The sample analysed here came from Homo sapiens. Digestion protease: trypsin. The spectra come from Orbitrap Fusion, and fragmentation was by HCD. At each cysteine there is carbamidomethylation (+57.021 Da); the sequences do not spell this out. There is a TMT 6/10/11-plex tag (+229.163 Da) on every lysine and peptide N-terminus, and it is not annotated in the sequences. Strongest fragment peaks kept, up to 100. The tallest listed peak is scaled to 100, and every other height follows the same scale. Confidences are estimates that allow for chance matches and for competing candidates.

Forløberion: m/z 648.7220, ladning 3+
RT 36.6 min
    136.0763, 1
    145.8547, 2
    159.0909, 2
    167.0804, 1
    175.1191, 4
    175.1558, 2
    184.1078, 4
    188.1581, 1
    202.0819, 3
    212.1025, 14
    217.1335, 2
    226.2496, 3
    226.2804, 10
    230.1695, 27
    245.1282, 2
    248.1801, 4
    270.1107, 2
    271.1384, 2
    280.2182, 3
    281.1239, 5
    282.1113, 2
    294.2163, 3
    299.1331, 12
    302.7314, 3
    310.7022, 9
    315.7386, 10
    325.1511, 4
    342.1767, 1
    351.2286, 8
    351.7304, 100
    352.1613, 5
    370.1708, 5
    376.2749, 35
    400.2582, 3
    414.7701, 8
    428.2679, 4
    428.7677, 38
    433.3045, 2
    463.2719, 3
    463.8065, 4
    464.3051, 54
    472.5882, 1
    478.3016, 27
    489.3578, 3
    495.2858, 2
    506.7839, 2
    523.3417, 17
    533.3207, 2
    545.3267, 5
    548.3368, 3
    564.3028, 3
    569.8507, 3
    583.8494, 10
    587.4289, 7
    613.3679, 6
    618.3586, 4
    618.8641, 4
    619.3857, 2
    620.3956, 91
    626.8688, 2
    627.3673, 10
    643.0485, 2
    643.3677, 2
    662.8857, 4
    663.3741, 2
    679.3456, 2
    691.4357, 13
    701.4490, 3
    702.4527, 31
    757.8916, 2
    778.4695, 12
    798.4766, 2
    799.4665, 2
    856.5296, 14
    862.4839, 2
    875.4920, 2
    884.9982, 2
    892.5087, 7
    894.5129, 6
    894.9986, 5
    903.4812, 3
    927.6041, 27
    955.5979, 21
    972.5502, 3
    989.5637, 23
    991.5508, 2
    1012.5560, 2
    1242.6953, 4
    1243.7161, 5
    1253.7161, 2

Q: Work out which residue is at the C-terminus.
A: K = lysine.

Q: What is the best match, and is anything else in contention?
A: KDPGVPNSAPFK
Match probability: 0.99

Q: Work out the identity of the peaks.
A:
351.7304  b2++
620.3956  y3
428.7677  b4++
376.2749  y1
702.4527  b2
478.3016  b5++
927.6041  a5
230.1695  whole tag
989.5637  y7
955.5979  b5
523.3417  y2
212.1025  internal-PN
856.5296  b4
691.4357  y4
299.1331  internal-PNS
778.4695  y5
583.8494  b7++
627.3673  b8++
310.7022  y3++
587.4289  b1
892.5087  y6
281.1239  internal-PNS-H2O
370.1708  internal-PNSA
618.8641  b8-H2O++ isotope
618.3586  b8-H2O++
184.1078  internal-PN-CO
1242.6953  y10
662.8857  b9++
294.2163  b1++
400.2582  b3++
202.0819  internal-NS
495.2858  y7++
643.0485  p-NH3+++
875.4920  y6-NH3
217.1335  internal-PF-CO
1253.7161  b8
245.1282  internal-PF
270.1107  internal-DPG

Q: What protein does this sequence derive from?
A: Guanine nucleotide-binding protein-like 3 (GNL3, Q9BVP2), residues 46 to 57.

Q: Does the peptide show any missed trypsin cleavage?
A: Missed cleavage count: 1; located after K1.